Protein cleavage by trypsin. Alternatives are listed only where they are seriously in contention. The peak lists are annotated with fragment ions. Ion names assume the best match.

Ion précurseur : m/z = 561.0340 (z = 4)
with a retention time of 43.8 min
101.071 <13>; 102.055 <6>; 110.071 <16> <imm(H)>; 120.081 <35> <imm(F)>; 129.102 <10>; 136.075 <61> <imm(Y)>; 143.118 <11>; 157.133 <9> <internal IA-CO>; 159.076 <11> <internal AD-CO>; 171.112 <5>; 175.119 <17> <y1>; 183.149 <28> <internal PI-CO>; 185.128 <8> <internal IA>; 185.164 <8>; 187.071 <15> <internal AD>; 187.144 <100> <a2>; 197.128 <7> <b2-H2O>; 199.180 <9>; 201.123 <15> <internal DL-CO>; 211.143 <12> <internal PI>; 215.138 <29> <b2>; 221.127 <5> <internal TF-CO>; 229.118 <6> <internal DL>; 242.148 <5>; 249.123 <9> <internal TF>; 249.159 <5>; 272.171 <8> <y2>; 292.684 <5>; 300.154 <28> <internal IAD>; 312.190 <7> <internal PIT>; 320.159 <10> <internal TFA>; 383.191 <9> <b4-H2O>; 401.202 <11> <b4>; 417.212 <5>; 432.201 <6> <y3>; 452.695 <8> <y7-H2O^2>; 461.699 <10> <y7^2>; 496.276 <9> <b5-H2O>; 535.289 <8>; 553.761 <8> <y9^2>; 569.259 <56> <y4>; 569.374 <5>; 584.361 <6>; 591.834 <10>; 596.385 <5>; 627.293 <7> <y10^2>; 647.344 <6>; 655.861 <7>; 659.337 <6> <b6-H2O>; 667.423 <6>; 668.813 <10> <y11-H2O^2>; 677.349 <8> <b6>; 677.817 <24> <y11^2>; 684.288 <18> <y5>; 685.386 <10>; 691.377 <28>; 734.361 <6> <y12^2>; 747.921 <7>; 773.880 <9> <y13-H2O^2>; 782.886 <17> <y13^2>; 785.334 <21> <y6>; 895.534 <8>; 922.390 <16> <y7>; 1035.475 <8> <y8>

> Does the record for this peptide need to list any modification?
Yes, carbamidomethylation on C17.

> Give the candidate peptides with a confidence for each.
1. TIADLYPITFALHTDHC(cam)PR	near certain, 99%

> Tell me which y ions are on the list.
y1, y2, y3, y4, y5, y6, y7, y8, y9, y10, y11, y12 and y13.

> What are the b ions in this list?
b2, b4 and b6.

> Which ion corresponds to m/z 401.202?
m/z 401.202: b4, the first 4 residues (TIAD), charge 1+.